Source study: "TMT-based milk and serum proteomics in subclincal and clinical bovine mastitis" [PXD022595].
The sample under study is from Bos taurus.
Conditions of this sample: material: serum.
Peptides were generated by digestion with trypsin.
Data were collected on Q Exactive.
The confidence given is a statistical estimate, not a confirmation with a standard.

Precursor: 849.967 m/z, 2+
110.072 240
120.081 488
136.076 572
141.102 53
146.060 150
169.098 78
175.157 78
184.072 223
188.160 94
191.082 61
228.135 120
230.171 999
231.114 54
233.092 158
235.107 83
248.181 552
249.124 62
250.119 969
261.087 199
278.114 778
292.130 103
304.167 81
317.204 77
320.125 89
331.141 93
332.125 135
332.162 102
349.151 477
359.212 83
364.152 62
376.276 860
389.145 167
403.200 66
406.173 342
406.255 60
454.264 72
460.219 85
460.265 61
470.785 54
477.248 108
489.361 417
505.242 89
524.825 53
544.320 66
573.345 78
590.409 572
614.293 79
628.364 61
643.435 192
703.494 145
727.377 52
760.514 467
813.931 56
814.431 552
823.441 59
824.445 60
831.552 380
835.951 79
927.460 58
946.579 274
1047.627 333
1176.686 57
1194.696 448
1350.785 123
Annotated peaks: 376.276 y1 +K(tmt); 489.361 y2 +L; 590.409 y3 +T; 703.494 y4 +L; 760.514 y5 +G; 831.552 y6 +A; 946.579 y7 +D; 1047.627 y8 +T; 1194.696 y9 +F; 1350.785 y11 +GV; 278.114 b2 +NY; 349.151 b3 +A; 406.173 b4 +G; 505.242 b5 +V; 1176.686 y9-H2O; 261.087 b2-NH3; 331.141 b3-H2O; 332.125 b3-NH3; 389.145 b4-NH3; 250.119 a2; 477.248 a5; 228.135 internal-AGV; 231.114 internal-FT-H2O; 235.107 internal-YA; 249.124 internal-FT; 292.130 internal-YAG; 304.167 internal-GVF; 364.152 internal-FTD; 120.081 imm F; 136.076 imm Y; 230.171 whole tag
Hits:
- NYAGVFTDAGLTLK(tmt) - very high
Molecular formula: C75[13C]4H124N17[15N]O23; Intensity explained: 72%; Bond coverage: 12 of 13; Residues whose order the peaks leave open: N1-Y2